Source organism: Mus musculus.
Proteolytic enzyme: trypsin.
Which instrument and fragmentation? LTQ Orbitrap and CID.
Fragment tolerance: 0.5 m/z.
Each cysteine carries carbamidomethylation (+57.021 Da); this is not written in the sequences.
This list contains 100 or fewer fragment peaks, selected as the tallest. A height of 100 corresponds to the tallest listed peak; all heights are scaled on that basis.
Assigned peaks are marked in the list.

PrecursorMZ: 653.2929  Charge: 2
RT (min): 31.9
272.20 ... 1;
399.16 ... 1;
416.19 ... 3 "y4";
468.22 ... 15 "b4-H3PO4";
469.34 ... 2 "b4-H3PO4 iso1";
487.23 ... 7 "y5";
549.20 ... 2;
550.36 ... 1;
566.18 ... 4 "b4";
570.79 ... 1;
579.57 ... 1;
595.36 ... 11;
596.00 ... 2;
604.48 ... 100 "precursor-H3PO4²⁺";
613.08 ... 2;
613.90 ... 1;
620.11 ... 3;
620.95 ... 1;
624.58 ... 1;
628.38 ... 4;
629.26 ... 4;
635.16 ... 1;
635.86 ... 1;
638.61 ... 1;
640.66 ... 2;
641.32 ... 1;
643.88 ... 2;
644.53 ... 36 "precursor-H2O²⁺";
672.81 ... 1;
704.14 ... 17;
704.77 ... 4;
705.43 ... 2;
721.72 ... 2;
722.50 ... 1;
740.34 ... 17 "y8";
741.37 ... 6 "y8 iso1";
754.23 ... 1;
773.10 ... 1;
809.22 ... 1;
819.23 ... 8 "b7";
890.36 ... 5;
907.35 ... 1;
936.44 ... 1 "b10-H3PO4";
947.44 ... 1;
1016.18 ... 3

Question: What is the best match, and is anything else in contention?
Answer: (-17.03)-QRMS(+79.97)PGVAGSPR, probability 99%

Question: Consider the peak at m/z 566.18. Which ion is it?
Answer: The ion at m/z 566.18 is b4, corresponding to the first 4 residues (QRMS), charge 1+.

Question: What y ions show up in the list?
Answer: y4, y5 and y8.